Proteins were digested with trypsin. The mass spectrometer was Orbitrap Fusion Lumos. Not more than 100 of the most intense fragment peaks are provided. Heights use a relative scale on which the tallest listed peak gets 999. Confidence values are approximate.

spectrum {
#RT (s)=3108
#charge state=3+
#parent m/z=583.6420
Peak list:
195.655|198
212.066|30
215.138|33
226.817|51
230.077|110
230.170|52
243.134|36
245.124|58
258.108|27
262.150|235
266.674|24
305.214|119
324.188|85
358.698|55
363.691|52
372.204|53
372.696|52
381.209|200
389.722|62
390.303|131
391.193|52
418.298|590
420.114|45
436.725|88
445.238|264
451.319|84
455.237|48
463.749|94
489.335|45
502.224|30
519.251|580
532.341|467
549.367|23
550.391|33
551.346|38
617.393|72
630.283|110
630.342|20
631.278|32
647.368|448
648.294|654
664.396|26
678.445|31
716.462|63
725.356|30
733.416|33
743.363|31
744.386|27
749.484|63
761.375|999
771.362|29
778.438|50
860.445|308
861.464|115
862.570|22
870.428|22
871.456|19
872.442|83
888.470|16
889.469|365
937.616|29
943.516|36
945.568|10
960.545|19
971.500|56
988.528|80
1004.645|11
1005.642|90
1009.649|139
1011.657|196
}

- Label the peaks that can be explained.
  y2 +SR 262.150, y3 +E 391.193, y5 +GA 519.251, y6 +E 648.294, y7 +I 761.375, y8 +V 860.445, b1 +(+304.21)-I 418.298, b2 +N 532.341, b3 +D 647.368, b5 +NQ 889.469, b6 +V 988.528, y2-NH3 245.124, y5-NH3 502.224, y6-H2O 630.283, y7-H2O 743.363, b3-NH3 630.342, b4-NH3 744.386, b5-H2O 871.456, b5-NH3 872.442, a1 390.303, a6 960.545, IE-CO internal 215.138, ND internal 230.077, IE internal 243.134, EGA internal 258.108, intact tag 305.214

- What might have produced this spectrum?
  (+304.21)-INDNQVIEGAESR, very strong

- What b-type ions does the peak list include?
  b1, b2, b3, b5 and b6.

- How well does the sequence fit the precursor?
  Error +0.9 ppm vs. calculated m/z 583.6415.